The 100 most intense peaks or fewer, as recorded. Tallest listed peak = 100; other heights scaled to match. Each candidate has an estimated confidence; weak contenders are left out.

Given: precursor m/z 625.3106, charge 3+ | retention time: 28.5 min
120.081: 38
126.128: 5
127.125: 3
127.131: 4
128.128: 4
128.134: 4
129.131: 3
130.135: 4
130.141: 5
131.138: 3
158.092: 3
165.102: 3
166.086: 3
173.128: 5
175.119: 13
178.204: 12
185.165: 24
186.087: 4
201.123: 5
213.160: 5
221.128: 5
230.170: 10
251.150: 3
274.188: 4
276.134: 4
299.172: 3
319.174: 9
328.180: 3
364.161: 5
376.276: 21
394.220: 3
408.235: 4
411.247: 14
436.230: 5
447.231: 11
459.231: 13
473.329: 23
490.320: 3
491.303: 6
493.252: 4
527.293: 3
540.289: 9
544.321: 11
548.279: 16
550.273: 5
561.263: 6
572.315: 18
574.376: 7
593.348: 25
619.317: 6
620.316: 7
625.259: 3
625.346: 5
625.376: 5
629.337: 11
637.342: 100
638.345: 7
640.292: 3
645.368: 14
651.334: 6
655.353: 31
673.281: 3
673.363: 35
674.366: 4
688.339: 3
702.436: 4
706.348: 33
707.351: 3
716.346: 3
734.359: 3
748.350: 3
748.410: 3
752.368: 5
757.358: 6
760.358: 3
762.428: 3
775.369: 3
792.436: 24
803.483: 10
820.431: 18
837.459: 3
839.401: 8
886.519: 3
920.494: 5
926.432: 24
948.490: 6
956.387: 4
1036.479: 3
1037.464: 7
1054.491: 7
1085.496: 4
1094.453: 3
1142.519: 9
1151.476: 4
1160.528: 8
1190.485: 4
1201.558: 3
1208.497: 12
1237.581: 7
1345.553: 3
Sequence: RQSSLTFQSSDPEHVR, confident
Modifications: none; Formula: C78H124N26O28; Mass error: +1.1 ppm; Matched intensity: 57%; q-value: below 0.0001; Precursor neutral mass: 1872.910 Da; Order not fixed by the main ion series: R1-S4
Marked peaks:
immonium F	120.08
reporter ion	126.13
reporter ion	127.13
reporter ion	127.13
reporter ion	128.13
reporter ion	128.13
reporter ion	129.13
reporter ion	130.14
reporter ion	130.14
reporter ion	131.14
y1-NH3	158.09
internal SL-CO	173.13
y1	175.12
internal SL	201.12
y2	274.19
internal FQ	276.13
y5²⁺	319.17
b6-H2O²⁺	328.18
internal PEH	364.16
y3-NH3	394.22
y3	411.25
b4	459.23
y4	540.29
a5	544.32
b5	572.32
y5-NH3	620.32
y5	637.34
y5 iso1	638.35
a6	645.37
b6-H2O	655.35
b6	673.36
b6 iso1	674.37
y6-H2O	734.36
y6	752.37
a7	792.44
b7	820.43
y7	839.40
a8	920.49
y8	926.43
b8	948.49
y9-H2O	1036.48
y9-NH3	1037.46
y9	1054.49
y10	1201.56
b11	1237.58

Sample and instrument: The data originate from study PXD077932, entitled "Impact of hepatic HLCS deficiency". The specimen is from Mus musculus. Conditions of this sample: run type: fraction series; material: liver; genotype: Hlcs floxed; time: 24 h fasted; tmt mix: eGFP-injected control and iCre-injected Hlcs liver knockout; fraction: 21. Digested with trypsin. Mass spectrometer: Orbitrap Fusion Lumos. Fragmentation method: HCD.